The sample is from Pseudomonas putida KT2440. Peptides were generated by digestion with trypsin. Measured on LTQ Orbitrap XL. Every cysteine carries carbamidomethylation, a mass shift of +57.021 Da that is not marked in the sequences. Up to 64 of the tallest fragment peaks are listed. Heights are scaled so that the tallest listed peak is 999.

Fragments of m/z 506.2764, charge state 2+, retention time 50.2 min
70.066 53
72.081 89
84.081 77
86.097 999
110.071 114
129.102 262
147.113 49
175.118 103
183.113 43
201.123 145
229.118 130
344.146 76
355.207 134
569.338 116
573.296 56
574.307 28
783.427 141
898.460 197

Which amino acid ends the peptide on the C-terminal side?
K (lysine).

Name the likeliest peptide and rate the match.
IDDVTIHAK (99%)

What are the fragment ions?
72.08 -> Imm-V, 84.08 -> Imm-K-17, 86.10 -> Imm-L/I, 110.07 -> Imm-H, 129.10 -> y(1)-18, 147.11 -> y(1), 201.12 -> a(2), 229.12 -> b(2), 344.15 -> b(3), 355.21 -> y(3), 569.34 -> y(5), 783.43 -> y(7), 898.46 -> y(8)

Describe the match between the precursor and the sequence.
Calculation gives m/z 506.2771, hence an error of -1.4 ppm.

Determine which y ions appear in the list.
y1, y3, y5, y7 and y8.

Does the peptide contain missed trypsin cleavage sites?
No missed cleavages.

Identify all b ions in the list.
b2 and b3.